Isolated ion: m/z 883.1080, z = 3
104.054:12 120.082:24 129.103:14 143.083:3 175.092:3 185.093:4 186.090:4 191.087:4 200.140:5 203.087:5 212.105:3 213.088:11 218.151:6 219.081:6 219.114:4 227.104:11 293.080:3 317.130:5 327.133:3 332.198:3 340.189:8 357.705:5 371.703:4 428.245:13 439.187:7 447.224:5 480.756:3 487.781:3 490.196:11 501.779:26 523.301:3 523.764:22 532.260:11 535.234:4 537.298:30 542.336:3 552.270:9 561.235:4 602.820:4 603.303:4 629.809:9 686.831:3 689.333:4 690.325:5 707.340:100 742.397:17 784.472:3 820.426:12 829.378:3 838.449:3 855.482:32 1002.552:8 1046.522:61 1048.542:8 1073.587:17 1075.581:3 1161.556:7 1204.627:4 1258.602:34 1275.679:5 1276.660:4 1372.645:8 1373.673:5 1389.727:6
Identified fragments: 218.151 is y2 +AK | 447.224 is y4 +ND | 707.340 is y6 +PY | 820.426 is y7 +I | 1046.522 is y9 +PE | 523.764 is y9++ | 1161.556 is y10 +D | 1258.602 is y11 +P | 629.809 is y11++ | 1372.645 is y12 +N | 686.831 is y12++ | 219.081 is b2 +SM | 532.260 is b5 +AKN | 742.397 is b7 +PI | 371.703 is b7++ | 855.482 is b8 +I | 428.245 is b8++ | 1002.552 is b9 +F | 501.779 is b9++ | 1073.587 is b10 +A | 537.298 is b10++ | 1204.627 is b11 +M | 602.820 is b11++ | 1275.679 is b12 +A | 1389.727 is b13 +N | 129.103 is y1-H2O | 200.140 is y2-H2O | 689.333 is y6-H2O | 838.449 is b8-NH3 | 191.087 is a2 | 175.092 is int. MA-CO | 185.093 is int. PD-CO | 186.090 is int. AN | 203.087 is int. MA | 212.105 is int. NP | 213.088 is int. PD | 219.114 is int. FA | 227.104 is int. PE | 317.130 is int. MAN | 327.133 is int. NPD | 332.198 is int. IFA | 340.189 is int. PEI | 439.187 is int. PDPE | 490.196 is int. PYND | 542.336 is int. PIIFA | 552.270 is int. PDPEI | 561.235 is int. PYNDA | 104.054 is imm M | 120.082 is imm F
Leading candidate: SMAKNPIIFAMANPDPEIPYNDAK
Match confidence: almost certain, 99%
Calculated monoisotopic mass: 2646.2822 Da
Bond coverage: 15 of 23
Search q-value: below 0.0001
Protein match: Malate dehydrogenase (C3Y92_04735, A0A4P6HIF0)
Residues: 274-297
Neutral mass: 2646.302 Da
Order not fixed by the main ion series: S1-M2, A3-N5, P6-I7, P16-E17, P19-Y20, N21-D22, A23-K24

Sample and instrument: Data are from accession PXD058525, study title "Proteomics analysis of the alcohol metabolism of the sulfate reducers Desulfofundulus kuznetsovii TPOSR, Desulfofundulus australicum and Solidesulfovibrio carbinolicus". Sample conditions: material: cells; genotype: wild type; treatment: electron donor: ethanol; dose: 20 mM; medium: sulfate basal medium with cobalt and vitamin B12; time: mid-exponential phase. Peptides were produced with trypsin as the protease. Fragment spectra were generated by HCD and measured on Orbitrap Exploris 480.